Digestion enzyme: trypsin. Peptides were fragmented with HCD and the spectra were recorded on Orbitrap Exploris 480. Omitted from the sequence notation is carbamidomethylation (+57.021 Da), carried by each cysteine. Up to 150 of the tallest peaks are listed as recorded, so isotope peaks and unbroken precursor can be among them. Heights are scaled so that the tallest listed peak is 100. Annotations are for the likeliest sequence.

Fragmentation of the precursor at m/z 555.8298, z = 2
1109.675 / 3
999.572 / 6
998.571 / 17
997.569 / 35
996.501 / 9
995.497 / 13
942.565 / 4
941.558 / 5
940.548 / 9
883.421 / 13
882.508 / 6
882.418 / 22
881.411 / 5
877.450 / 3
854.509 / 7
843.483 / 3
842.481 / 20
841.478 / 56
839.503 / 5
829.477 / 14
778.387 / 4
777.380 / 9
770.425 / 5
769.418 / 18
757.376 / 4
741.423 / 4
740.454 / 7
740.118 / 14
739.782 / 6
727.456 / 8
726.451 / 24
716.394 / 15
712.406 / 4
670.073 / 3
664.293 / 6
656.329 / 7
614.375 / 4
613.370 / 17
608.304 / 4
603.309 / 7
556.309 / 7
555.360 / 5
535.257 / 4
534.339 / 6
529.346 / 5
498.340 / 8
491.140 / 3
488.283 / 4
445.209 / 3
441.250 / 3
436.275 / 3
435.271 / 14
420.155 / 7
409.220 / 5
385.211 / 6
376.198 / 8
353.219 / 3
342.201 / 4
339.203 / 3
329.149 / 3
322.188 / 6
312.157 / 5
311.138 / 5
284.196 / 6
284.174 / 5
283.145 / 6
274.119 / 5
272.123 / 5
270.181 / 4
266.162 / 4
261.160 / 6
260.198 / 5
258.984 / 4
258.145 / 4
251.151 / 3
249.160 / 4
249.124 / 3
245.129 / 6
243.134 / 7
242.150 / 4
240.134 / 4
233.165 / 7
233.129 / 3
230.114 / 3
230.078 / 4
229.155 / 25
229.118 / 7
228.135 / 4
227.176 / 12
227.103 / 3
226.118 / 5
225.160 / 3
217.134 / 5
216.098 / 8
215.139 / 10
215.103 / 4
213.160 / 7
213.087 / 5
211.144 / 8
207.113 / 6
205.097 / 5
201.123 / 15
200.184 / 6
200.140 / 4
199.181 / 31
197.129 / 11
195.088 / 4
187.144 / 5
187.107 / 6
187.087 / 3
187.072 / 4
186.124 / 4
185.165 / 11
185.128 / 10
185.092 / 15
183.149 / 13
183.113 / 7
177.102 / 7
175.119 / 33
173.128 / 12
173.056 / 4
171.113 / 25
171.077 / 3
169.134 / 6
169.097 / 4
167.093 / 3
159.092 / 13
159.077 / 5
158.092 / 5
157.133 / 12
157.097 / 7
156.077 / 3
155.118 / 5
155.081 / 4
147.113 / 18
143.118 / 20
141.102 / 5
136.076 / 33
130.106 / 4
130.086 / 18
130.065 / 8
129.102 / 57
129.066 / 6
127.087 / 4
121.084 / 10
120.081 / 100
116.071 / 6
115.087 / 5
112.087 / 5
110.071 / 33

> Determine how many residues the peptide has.
Residues: 10.

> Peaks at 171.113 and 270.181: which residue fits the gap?
Here the gap is 99.068, a match for valine (V) with its residue mass of 99.068.

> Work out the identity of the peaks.
- y2, 229.155
- y4, 498.340
- y5, 613.370
- y6, 726.451
- y7, 841.478
- y8, 940.548
- y9, 997.569
- b2, 171.113
- b3, 270.181
- b4, 385.211
- b7, 769.418
- b8, 882.508
- y2-H2O, 211.144
- a2, 143.118
- a7, 741.423
- a8, 854.509
- internal GVD, 272.123
- R-NH3 immonium, 112.087
- y5 M+1, 614.375
- y6 M+1, 727.456
- b7 M+1, 770.425
- y7 M+1, 842.481
- y7 M+2, 843.483
- y8 M+1, 941.558
- y8 M+2, 942.565
- y9 M+1, 998.571
- y9 M+2, 999.572

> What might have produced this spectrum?
1. LGVDLDRLPL	confident

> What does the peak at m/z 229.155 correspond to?
The peak at m/z 229.155 is assigned to y2, which represents the last 2 residues (PL), charge 1+.